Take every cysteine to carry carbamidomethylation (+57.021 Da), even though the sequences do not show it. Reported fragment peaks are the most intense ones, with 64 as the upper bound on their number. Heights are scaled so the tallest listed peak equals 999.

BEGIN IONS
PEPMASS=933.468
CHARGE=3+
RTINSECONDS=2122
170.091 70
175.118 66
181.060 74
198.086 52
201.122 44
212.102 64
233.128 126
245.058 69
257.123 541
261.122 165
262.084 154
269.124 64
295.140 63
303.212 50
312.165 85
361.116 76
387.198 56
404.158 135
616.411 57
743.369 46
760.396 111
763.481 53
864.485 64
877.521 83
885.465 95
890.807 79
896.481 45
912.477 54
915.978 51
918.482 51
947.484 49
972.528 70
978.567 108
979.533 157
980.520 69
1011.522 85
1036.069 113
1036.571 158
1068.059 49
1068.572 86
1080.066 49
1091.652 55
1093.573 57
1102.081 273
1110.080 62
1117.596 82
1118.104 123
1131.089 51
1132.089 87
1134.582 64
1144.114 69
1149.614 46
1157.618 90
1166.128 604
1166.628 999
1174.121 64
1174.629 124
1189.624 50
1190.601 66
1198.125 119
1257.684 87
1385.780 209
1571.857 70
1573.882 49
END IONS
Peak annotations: y2 303.212; y5 616.411; y6 763.481; y7 877.521; y8 978.567; y9 1091.652; y15^2+ 896.481; y17^2+ 1011.522; y20^2+ 1198.125; b3 257.123; b4 404.158; y13-64 1385.780; y14-64 1571.857; y15-64^2+ 864.485; y17-64^2+ 979.533; y20-64^2+ 1166.128; y20-17^2+ 1189.624; PGG internal 212.102; GGM(ox) internal 262.084; TER internal 387.198; PYITER internal 760.396; y20-64^2+ isotope 1166.628
Best candidate: AANM(ox)PYITERWPGGM(ox)LTNFVTIRK
Certainty: very strong, 99%
Elemental formula: C125H196N34O35S2
Calculated mass: 2797.4044 Da
Matched intensity: 53%
Bond coverage: 10 of 23
Protein match: Small ribosomal subunit protein uS2 (rpsB, A5FJG9)
Organism: Flavobacterium johnsoniae
Measured neutral mass: 2797.382 Da
Residues the ladder does not order: A1-N3, P5-I7, T8-E9, R10-M15, V20-I22, R23-K24

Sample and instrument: Derived from Flavobacterium johnsoniae UW101. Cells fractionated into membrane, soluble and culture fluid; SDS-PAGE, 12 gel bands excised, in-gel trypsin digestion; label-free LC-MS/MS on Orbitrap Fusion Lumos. Sample details: strain: UW101; material: soluble fraction; extract: SDS-PAGE gel bands, trypsin digest. Proteins were subjected to digestion with trypsin. MS instrument: Orbitrap Fusion Lumos.